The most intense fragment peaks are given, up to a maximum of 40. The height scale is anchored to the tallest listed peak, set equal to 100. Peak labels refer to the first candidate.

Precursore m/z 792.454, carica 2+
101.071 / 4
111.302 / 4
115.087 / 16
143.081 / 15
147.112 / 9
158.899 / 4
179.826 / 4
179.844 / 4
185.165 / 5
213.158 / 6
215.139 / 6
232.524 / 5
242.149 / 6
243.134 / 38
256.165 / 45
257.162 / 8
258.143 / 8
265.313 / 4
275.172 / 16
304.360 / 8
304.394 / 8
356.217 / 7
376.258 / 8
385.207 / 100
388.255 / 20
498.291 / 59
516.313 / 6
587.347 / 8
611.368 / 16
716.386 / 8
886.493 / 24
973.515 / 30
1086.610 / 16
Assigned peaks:
y(1)+ +K: 147.112
y(2)+ +Q: 275.172
y(3)+ +I: 388.255
y(4)+ +Q: 516.313
y(5)+ +A: 587.347
y(6)+ +E: 716.386
y(8)+ +GL: 886.493
y(9)+ +S: 973.515
y(10)+ +L: 1086.610
b(1)+ +[+43.0058]-V: 143.081
b(2)+ +I: 256.165
b(3)+ +E: 385.207
b(4)+ +L: 498.291
b(5)+ +L: 611.368
y(2)-H2O+: 257.162
y(2)-NH3+: 258.143
a(1)+: 115.087
internal IE-CO: 215.139
internal QI: 242.149
internal IE: 243.134
internal IEL: 356.217
Q immonium: 101.071
Peptide candidates:
  [+43.0058]-VIELLSGLEAQIQK, probability 0.90
Elemental formula: C70H122N18O23 | Bond coverage: 12 of 13 | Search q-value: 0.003 | Residues whose order the peaks leave open: G7-L8

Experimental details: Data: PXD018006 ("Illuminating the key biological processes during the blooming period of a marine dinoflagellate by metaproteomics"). Derived from Prorocentrum donghaiense. Sample details: material: cells (field phytoplankton); setting: coastal sea, dinoflagellate bloom area; extract: tryptic peptides, high-pH reversed-phase fraction. Digest: trypsin. The spectra come from Q Exactive HF, and fragmentation was by HCD.